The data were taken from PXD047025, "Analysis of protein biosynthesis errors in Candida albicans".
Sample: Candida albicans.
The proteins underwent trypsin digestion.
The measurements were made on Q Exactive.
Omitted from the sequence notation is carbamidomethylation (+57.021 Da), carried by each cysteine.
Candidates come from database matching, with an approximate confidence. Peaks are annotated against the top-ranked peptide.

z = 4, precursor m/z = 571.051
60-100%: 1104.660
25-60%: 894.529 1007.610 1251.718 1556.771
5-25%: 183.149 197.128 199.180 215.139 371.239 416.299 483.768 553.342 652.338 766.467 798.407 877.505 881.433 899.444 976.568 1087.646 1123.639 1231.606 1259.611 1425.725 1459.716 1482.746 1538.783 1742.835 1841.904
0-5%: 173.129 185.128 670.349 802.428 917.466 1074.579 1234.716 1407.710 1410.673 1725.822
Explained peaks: 1556.771 y13; 1742.835 y15; 1841.904 y16; 1459.716 y12; 1231.606 y10; 199.180 a2; 1725.822 y15-NH3
Top candidate: IINVVGEPIDDRGPIECKEK
Confidence: 90%
Other contenders: none
Modified residues: only the fixed ones | Molecular formula: C98H165N27O33S | Matched intensity: 19% | Bonds covered: 5 of 19 | Protein match: ATP synthase subunit beta (ATP2, A0A1D8PKZ9) | Location: 121-140 | Taxon: Candida albicans | Order not fixed by the main ion series: I1-V4, G6-E7, I9-D10, D11-K20
Another precursor seems to contribute: EIEKSTQTIFPLQNVHIRK/4 at m/z 571.07, with 416.299 y3; 766.467 y6; 894.529 y7; 1007.610 y8; 1104.660 y9